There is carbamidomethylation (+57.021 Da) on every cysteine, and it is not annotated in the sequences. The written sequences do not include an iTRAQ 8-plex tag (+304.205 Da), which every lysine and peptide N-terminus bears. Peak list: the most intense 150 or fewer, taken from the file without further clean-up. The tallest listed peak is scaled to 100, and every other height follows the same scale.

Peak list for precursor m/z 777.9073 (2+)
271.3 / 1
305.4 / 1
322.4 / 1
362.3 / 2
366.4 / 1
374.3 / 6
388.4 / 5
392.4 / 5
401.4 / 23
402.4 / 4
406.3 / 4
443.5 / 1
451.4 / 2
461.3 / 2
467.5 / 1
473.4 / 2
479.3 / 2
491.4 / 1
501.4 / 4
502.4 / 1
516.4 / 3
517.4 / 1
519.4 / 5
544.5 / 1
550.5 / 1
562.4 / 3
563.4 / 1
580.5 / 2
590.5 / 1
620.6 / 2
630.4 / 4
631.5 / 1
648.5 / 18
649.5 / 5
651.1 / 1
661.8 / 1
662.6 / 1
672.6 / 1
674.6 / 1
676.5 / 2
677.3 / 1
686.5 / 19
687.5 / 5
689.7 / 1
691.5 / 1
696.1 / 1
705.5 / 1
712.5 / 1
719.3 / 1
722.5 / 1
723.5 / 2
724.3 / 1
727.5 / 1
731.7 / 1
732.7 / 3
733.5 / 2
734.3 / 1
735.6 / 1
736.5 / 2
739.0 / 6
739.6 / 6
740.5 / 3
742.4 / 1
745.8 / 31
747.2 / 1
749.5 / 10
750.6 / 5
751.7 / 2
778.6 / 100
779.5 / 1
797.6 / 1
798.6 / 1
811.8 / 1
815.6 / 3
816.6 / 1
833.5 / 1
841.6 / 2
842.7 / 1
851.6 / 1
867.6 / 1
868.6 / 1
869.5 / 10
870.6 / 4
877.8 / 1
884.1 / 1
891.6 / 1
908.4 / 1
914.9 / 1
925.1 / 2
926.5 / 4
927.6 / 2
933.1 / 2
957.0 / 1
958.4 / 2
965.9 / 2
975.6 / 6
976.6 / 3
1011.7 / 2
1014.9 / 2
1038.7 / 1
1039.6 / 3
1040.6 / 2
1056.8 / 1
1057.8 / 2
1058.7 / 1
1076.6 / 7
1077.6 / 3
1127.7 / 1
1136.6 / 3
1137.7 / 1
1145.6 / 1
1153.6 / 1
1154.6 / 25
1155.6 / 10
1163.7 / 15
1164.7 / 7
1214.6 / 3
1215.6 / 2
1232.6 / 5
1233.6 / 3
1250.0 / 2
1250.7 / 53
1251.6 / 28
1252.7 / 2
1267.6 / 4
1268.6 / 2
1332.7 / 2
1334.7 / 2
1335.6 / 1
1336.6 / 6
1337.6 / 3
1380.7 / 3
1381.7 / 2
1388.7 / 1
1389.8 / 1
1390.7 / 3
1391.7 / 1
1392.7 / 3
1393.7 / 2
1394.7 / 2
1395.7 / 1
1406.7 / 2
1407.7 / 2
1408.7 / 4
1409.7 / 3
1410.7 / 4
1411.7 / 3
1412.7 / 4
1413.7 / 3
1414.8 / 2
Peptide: SSTCEGLDLLR, probability 0.99
PTMs: only the fixed ones; Calculated monoisotopic mass: 1553.8026 Da; Matched intensity: 29%; Measured neutral mass: 1553.800 Da; Residues the ladder does not order: none
Explained peaks:
* 271.3 = y2-NH3
* 392.4 = b1
* 401.4 = y3
* 402.4 = y3 isotope
* 451.4 = a2
* 461.3 = b2-H2O
* 516.4 = y4
* 517.4 = y4 isotope
* 562.4 = b3-H2O
* 563.4 = b3-H2O isotope
* 580.5 = b3
* 686.5 = y6
* 687.5 = y6 isotope
* 712.5 = a4
* 722.5 = b4-H2O
* 797.6 = y7-H2O
* 815.6 = y7
* 816.6 = y7 isotope
* 869.5 = b5
* 870.6 = b5 isotope
* 926.5 = b6
* 927.6 = b6 isotope
* 975.6 = y8
* 976.6 = y8 isotope
* 1039.6 = b7
* 1040.6 = b7 isotope
* 1076.6 = y9
* 1077.6 = y9 isotope
* 1136.6 = b8-H2O
* 1137.7 = b8-H2O isotope
* 1154.6 = b8
* 1155.6 = b8 isotope
* 1163.7 = y10
* 1164.7 = y10 isotope
* 1380.7 = b10
* 1381.7 = b10 isotope

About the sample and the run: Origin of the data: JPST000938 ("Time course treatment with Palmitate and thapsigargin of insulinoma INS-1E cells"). The sample comes from Rattus rattus. Experimental condition: material: INS-1E insulinoma cells; strain: INS-1E. Proteins were cut into peptides with trypsin. Acquisition details: instrument LTQ Orbitrap Velos, fragmentation CID. Fragment tolerance: 0.5 m/z.